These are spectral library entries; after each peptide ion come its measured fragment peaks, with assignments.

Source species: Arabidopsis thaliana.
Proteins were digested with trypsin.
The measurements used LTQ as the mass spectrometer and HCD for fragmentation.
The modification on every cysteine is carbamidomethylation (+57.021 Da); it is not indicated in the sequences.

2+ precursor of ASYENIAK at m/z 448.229
824.416   4 "y7"
795.325   32
738.307   7
737.384   10 "y6"
732.361   5
714.316   5
683.296   36
632.320   8
623.274   9
611.361   6
608.302   14
607.299   8
606.294   6
603.310   13
582.252   6
577.237   7
574.320   9 "y5"
560.338   5
555.324   6
509.235   14
508.241   13
472.204   7
464.150   11
463.198   16
445.275   5 "y4"
436.158   5
429.211   4
425.697   6
421.681   5
420.233   7
419.187   5
417.220   6
411.243   5
407.157   5
393.699   6
379.209   7
362.027   5
357.650   9
349.161   28
346.695   5
343.654   18
341.218   6
335.192   4
307.144   9
303.204   8
298.175   4
293.113   7
290.145   6
286.138   6
278.154   5
274.187   18
265.117   14
258.145   7
251.149   14
248.160   9
248.113   4
244.165   5
244.092   5
237.132   5
235.144   7
232.140   7
223.155   13
223.107   9
218.150   6 "y2"
215.139   6
213.159   11
212.102   8
209.103   19
207.112   5
204.134   20
201.122   8 "y2-NH3"
187.144   11
187.107   5
186.123   9
185.164   49
175.119   45
173.128   16
173.056   4
166.061   6
159.076   11 "b2"
158.092   9
157.096   9
155.045   7
147.112   38 "y1"
145.061   4
143.117   4
136.075   85 "Imm-Y"
133.043   5
131.081   14 "a2"
130.086   24 "y1-NH3"
129.102   62 "y1-H2O"
127.050   10
120.081   25
119.049   4
115.087   5
113.071   6
110.071   100
104.053   4
102.055   9 "Imm-E"
101.072   4
Confidence in the match: 0.99

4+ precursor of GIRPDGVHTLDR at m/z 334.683
612.282   5
554.277   7
541.240   5
539.295   4 "b5"
535.284   9
533.281   6
525.279   7
521.288   5 "b5-H2O"
505.274   4
504.277   12 "y4"
497.282   4
496.248   6 "y9-H2O++"
483.236   21
482.220   6
458.286   6
442.269   6
435.271   4
424.255   7
422.240   5
421.244   4
419.227   11
407.228   17
404.190   3
403.230   5 "y3"
399.216   4 "y7++"
391.171   10
389.206   10 "y10+++"
386.184   12
383.203   16
369.185   3
367.199   4
341.705   4
322.188   6
321.172   7 "y5++"
317.641   4
316.176   16
312.166   8 "y5-H2O++"
310.176   4
306.645   6
306.161   11
290.160   10
289.192   7
289.160   6
288.180   62
285.162   4
278.178   7
277.129   63
271.127   13
263.139   8
263.102   4
261.661   6
261.121   4
260.967   4
251.148   7
249.134   28
244.165   34
237.135   8
236.123   5
235.114   31
234.123   4
226.155   6
223.584   4
221.127   18
221.102   5
213.134   4
205.071   4
204.134   6
199.180   15
197.128   13
187.143   6
187.107   5
185.165   7
185.128   12
183.149   4
177.102   25
175.119   28 "y1"
175.087   7
173.128   4
170.060   5
169.133   10
169.097   6
166.061   9
159.113   17
159.091   22
157.133   31
156.076   7
147.113   32
143.118   30 "a2"
141.102   5
138.066   5
136.075   40
133.061   7
130.086   18
130.065   6
129.102   32
120.081   74
112.087   6 "Imm-R-NH3"
110.071   100 "Imm-H"
106.049   5
104.053   15
Confidence in the match: 0.95

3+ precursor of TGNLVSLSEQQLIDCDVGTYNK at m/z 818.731
1360.646   24
1297.609   18 "y11"
1256.636   11
1247.567   26
1184.524   50 "y10"
1157.580   19 "b11"
1133.532   10
1071.435   85 "y9"
1046.493   24
1029.515   16 "b10"
958.472   14
956.412   29 "y8"
933.410   19
908.458   17
844.451   14
801.424   19
795.370   52
786.401   11
773.396   11
731.371   32
724.333   99
713.788   16
702.358   15
685.367   10
681.356   33 "y6"
673.314   20
667.387   11
660.335   43
654.360   12
632.251   21
627.268   15
618.257   24
593.304   25
586.283   16
582.288   60 "y5"
568.311   16
564.793   19
558.723   32
556.232   14
555.286   23
545.253   14
537.278   12
536.286   18
525.266   17 "y4"
501.258   11
500.763   18
485.271   44 "b5"
484.252   10
481.208   13
473.195   13 "internal-SEQQ"
468.245   23 "b5-NH3"
457.276   14 "a5"
456.218   11
446.240   16
440.251   26
424.218   29 "y3"
409.173   13
391.092   17 "internal-DCD"
389.144   44
386.204   53 "b4"
384.224   11 "internal-GNLV"
362.670   41
358.209   26 "a4"
356.190   10
345.135   13
299.171   55
292.129   12
285.156   18 "internal-GNL"
281.149   55
280.096   91
276.064   13
275.101   12
273.119   73 "b3"
264.134   35
261.155   35 "y2"
257.124   27
249.159   12
247.107   47
240.097   15
228.134   89
226.119   10
217.081   11
215.139   12
201.123   15
200.139   66
199.180   12
199.144   15
182.081   29
179.048   92
173.128   11
162.022   13
159.076   14 "b2"
147.113   24 "y1"
136.076   100 "Imm-Y"
133.043   19 "Imm-C(cam)"
130.086   10 "y1-NH3"
129.102   28 "y1-H2O"
129.066   10
120.081   61
101.071   38 "Imm-Q"
Confidence in the match: 0.99

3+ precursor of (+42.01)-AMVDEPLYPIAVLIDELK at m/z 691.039
1273.749   2 "y11"
1124.696   2
1110.670   19 "y10"
901.548   3
900.532   12 "y8"
829.510   4 "y7"
730.429   6 "y6"
681.421   6
661.406   6
649.400   3
647.904   63
647.408   9
617.354   5 "y5"
605.378   34
604.878   8
588.235   3 "b5"
562.852   16
562.355   5
555.843   4 "y10++"
533.832   2
520.328   9
519.828   4
504.268   5 "y4"
491.306   20
490.805   11
490.303   4
477.800   7
477.297   6
459.191   3 "b4"
455.215   3
448.778   21
448.278   18
447.774   5
435.271   19
434.770   10
422.764   10
422.261   9
421.763   3
409.256   4
392.747   14
392.246   12
391.746   4
381.248   3
379.735   11
379.233   6
374.205   7
366.727   17
366.227   8
358.160   2
353.720   7
353.220   3
346.146   3
344.163   7 "b3"
342.128   6
340.713   4
327.202   3
324.202   3
323.257   3
316.167   4 "a3"
311.194   8
310.690   6
298.187   7
297.683   7
287.147   3
283.176   5
282.181   3
260.195   3 "y2"
245.096   22 "b2"
243.123   5
239.148   4
227.199   86
221.138   4
211.143   17
210.025   3
199.096   6
195.122   5 "y3++"
183.175   3
183.149   14
177.112   29
175.096   5
169.026   4
157.086   3
155.070   10
151.096   3
147.113   3 "y1"
145.049   2
137.059   6
136.075   13 "Imm-Y"
133.085   100
131.070   8
125.000   3
120.081   2
117.091   4
113.060   7
111.044   10
109.101   5
105.070   5
104.053   35 "Imm-M"
103.039   3
101.060   3
Confidence in the match: 0.99